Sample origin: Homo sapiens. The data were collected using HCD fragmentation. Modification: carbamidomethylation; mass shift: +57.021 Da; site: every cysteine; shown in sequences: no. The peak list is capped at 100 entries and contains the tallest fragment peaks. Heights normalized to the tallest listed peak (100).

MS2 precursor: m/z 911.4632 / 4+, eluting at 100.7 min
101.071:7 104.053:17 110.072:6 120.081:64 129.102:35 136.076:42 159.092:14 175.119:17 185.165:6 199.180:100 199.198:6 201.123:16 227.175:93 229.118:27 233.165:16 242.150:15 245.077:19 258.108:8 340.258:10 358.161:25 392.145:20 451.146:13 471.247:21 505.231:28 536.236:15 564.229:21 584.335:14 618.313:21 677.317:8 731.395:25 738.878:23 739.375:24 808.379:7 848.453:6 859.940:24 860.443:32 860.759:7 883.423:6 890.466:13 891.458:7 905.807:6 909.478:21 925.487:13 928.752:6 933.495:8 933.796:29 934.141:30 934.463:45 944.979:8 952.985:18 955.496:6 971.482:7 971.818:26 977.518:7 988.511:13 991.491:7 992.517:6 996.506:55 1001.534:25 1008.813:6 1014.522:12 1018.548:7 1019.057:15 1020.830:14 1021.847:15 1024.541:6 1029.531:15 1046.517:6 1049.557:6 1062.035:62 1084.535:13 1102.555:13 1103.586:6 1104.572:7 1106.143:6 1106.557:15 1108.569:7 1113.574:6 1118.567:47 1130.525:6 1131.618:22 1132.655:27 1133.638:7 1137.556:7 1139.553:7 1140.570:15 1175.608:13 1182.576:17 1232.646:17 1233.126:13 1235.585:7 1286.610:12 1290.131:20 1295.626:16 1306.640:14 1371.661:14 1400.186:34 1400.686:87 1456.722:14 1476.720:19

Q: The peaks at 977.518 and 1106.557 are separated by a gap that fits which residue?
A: Spacing 129.039 -> glutamate (E), residue mass 129.043.

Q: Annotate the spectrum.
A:
mz,ion
104.05,immonium M
120.08,immonium F
136.08,immonium Y
199.18,a_2
201.12,internal LD-CO
227.18,b_2
229.12,internal LD
242.15,internal GLA
245.08,internal DE
340.26,b_3
358.16,internal LDE
392.15,internal DEF
451.15,internal GYDD
505.23,internal LDEF
584.34,b_5
731.40,b_6
859.94,y_15++
860.44,y_23+++
909.48,y_16++
933.80,y_25+++
952.99,y_17++
971.48,y_26+++
977.52,y_8
996.51,y_18++
1046.52,b_19-H2O++
1062.04,y_19++
1103.59,b_20-NH3++
1106.56,y_9
1118.57,y_20++
1139.55,y_30+++
1232.65,y_22++
1290.13,y_23++
1371.66,y_24++
1400.19,y_25++
1400.69,y_25++ isotope
1456.72,y_26++

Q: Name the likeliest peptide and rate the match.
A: {"LLLDEFLGYDDILMSSVKGLAENEENKGFLRN": "98%"}

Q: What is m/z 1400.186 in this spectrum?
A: The peak at m/z 1400.186 is y_25++: the last 25 residues (GYDDILMSSVKGLAENEENKGFLRN), charge 2+.

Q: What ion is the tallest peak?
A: At m/z 199.180: a_2, corresponding to the first 2 residues (LL), charge 1+, minus CO.

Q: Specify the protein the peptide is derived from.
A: Membralin (TMEM259, Q4ZIN3), residues 254 to 285.